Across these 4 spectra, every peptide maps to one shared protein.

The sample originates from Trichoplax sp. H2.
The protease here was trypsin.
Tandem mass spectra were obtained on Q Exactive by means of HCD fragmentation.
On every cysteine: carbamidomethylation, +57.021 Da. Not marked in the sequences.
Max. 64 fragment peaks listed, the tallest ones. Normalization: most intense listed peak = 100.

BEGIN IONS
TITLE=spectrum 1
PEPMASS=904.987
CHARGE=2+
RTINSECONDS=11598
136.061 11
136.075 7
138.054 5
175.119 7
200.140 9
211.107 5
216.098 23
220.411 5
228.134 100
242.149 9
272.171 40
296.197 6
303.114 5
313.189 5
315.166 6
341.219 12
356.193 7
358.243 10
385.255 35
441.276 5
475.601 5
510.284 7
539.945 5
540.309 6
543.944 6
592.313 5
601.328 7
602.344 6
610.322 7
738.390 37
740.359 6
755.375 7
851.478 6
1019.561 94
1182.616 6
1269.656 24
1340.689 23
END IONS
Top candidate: LNIQASYPAIHTDIPR (high, 99%)
Identified fragments: b2 228.134, y9 1019.561, y2 272.171, y6 738.390, y3 385.255, y11 1269.656, y12 1340.689, b3 341.219, int(IQ) 242.149, a2 200.140, y5 601.328, int(NIQ) 356.193, y1 175.119, immonium Y 136.075, b6-17 610.322, y9^2+ 510.284, y10 1182.616, b5 540.309, y7 851.478, b2-17 211.107, int(IQA) 313.189

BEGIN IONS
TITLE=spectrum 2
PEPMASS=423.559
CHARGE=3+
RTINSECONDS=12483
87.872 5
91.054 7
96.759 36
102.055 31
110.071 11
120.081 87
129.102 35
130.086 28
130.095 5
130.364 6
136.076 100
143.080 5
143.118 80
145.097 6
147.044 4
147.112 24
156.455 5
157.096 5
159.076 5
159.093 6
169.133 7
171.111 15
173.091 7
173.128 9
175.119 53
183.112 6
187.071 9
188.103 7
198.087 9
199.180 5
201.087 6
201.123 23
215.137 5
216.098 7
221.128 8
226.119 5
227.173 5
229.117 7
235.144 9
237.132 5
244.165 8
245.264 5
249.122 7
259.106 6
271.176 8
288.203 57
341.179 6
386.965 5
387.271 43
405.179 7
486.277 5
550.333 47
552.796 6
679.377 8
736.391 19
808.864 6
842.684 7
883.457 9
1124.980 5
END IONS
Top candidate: GLNTFGEYVIR (high, 99%)
Identified fragments: immonium Y 136.076, immonium F 120.081, a2 143.118, y2 288.203, y1 175.119, y4 550.333, y3 387.271, immonium E 102.055, y6 736.391, b2 171.111, int(NT-18) 198.087, y7 883.457, int(GE) 187.071, y5 679.377, y2-17 271.176, int(TF-28) 221.128, int(NT) 216.098, int(NT-28) 188.103, int(TF) 249.122, int(GE-28) 159.076

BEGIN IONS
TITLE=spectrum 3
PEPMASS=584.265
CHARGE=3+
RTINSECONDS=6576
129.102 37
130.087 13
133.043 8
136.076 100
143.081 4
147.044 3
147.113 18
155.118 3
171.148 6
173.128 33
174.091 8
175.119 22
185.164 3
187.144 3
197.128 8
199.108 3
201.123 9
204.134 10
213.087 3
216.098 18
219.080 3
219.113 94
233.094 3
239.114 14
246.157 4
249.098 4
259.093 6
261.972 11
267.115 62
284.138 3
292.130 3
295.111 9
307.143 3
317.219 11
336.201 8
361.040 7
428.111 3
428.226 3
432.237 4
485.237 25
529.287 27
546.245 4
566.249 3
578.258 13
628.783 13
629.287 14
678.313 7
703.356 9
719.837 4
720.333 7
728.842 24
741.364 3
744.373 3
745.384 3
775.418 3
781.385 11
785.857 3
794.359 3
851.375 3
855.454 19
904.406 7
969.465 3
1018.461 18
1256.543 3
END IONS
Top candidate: YMTVTHNCNTPWAR (high, 99%)
Identified fragments: immonium Y 136.076, a2 267.115, int(TV-28) 173.128, y4 529.287, y12^2+ 728.842, y1 175.119, int(NT) 216.098, y8 1018.461, int(TH) 239.114, y10^2+ 13C 629.287, y9^2+ 578.258, y10^2+ 628.783, int(TV) 201.123, b2 295.111, immonium C(cam) 133.043, y11^2+ 678.313, y7 904.406, y12-17^2+ 720.333, y2 246.157, y3 432.237, y12-18^2+ 719.837, int(PW) 284.138, y13^2+ 794.359, int(MT) 233.094, y13-17^2+ 785.857, y10 1256.543, y6 744.373, int(TP) 199.108

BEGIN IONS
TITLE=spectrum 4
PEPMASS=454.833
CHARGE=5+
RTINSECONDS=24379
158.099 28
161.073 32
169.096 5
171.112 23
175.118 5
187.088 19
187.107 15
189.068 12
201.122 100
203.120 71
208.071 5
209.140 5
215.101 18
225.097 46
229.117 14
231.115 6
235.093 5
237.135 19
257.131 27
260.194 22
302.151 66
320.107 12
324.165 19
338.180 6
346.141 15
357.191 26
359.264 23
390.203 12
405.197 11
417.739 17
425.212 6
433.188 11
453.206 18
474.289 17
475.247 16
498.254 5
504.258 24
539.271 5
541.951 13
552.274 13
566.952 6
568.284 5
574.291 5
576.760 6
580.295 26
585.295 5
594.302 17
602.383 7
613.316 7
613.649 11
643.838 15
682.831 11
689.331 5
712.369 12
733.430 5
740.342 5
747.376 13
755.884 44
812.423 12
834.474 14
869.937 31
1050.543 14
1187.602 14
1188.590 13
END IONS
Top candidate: LGMMVDISHVHTDTMKDVLK (high, 99%)
Identified fragments: int(IS) 201.122, int(MV-28) 203.120, b3 302.151, int(SH) 225.097, y13^2+ 755.884, int(GM-28) 161.073, y15^2+ 869.937, y15^3+ 580.295, y13^3+ 504.258, y3 359.264, b2 171.112, y2 260.194, int(HV) 237.135, int(SHV) 324.165, int(VD) 215.101, int(DISH) 453.206, y10^2+ 594.302, y4 474.289, y7^2+ 417.739, y8^2+ 475.247, y11^2+ 643.838, int(MVD) 346.141, int(VD-28) 187.107, y7 834.474, int(DI) 229.117, y10 1187.602, y9 1050.543, y14^3+ 541.951, y13-17^2+ 747.376, y14^2+ 812.423, y12^2+ 712.369, int(GMM) 320.107, int(GM) 189.068, y16^3+ 13C 613.649, b4 433.188, a4 405.197, y16^3+ 613.316, y5 602.383, int(ISH) 338.180, int(MV) 231.115, int(HV-28) 209.140, y6 733.430, y10-18^2+ 585.295, p^4+ 568.284

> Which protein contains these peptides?
Dipeptidase (TRIADDRAFT_63860, B3RVF6, Trichoplax adhaerens).

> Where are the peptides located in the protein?
LNIQASYPAIHTDIPR (60-75), YMTVTHNCNTPWAR (168-181), GLNTFGEYVIR (195-205), LGMMVDISHVHTDTMKDVLK (210-229).

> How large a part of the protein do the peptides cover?
61 of 387 residues, which is 16%.